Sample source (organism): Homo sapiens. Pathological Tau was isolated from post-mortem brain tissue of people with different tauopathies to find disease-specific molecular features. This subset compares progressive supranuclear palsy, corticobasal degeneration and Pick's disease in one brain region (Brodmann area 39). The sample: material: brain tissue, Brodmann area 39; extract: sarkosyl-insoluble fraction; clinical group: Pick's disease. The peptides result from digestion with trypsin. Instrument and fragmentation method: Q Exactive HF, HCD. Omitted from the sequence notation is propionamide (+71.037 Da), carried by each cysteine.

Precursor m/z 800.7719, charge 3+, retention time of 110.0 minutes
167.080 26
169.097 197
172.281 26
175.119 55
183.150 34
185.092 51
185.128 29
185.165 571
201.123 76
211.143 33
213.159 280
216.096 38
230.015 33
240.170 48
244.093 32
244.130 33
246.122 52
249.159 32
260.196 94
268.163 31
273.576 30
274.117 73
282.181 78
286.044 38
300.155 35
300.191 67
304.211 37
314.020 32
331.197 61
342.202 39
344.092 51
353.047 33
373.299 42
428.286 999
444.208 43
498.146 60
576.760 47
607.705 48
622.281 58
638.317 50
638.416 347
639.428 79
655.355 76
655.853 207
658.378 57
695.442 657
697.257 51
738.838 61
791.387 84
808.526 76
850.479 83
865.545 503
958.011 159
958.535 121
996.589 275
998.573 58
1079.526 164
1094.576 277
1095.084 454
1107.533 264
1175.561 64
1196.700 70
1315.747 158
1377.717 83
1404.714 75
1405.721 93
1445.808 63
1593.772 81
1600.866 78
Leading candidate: IVSWSQVGVEPSIMGIGPIPAIK with a sodium ion in place of a proton (+21.982 Da) (unlocalised)
Reliability: 90%
Other candidates: n/a
Protein: Acetyl-CoA acetyltransferase, cytosolic (ACAT2, Q9BWD1); Location: 280-302
Explained peaks: 167.080 int(PS-H2O), 169.097 int(PA), 183.150 int(PI-CO), 185.092 int(PS), 185.128 int(AI), 185.165 a2, 201.123 int(SI), 211.143 int(PI), 213.159 b2, 216.096 int(SQ), 246.122 int(SW-CO), 260.196 y2, 268.163 int(IGP), 274.117 int(SW), 282.181 b3-H2O, 300.191 b3, 428.286 y4, 638.416 y6, 695.442 y7, 808.526 y8, 850.479 y17++, 865.545 y9, 958.011 y19++, 996.589 y10, 1094.576 y21++, 1095.084 y21++ isotope, 1107.533 b10, 1196.700 y12, 1404.714 b13, 1405.721 b13 isotope, 1600.866 y16